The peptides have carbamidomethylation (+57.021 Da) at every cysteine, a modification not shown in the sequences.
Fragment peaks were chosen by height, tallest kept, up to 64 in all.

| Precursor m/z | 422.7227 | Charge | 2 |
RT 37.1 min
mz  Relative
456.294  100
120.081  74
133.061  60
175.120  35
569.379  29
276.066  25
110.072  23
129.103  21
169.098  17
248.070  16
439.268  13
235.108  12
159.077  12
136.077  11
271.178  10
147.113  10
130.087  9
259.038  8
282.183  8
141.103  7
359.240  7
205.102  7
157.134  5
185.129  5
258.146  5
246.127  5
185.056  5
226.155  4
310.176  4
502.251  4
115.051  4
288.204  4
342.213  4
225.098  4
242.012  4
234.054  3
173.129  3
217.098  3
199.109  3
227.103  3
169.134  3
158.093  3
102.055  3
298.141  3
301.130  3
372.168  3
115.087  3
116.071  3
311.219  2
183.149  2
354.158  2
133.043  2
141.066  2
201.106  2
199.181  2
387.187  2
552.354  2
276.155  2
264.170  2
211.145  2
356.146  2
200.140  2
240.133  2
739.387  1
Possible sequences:
1) DCLPAIR, probability 99%
Molecular formula: C35H61N11O11S
Mass error: +4.2 ppm
Share of listed intensity explained: 40%
Protein match: Aminopeptidase P family protein (FUT82_13130, A0A0B7GR24)
Residues: 127-133
Observed mass: 843.431 Da
Fragment assignments: [(133.043, "immonium C(cam)"), (158.093, "y1-NH3"), (175.120, "y1"), (248.070, "a2"), (271.178, "y2-NH3"), (276.066, "b2"), (282.183, "LPA internal"), (288.204, "y2"), (342.213, "y3-NH3"), (359.240, "y3"), (439.268, "y4-NH3"), (456.294, "y4"), (552.354, "y5-NH3"), (569.379, "y5")]

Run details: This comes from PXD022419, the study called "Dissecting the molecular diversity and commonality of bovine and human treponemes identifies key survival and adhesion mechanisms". Sample details: material: cell pellet. Proteins were subjected to digestion with trypsin. Spectra were acquired on Q Exactive.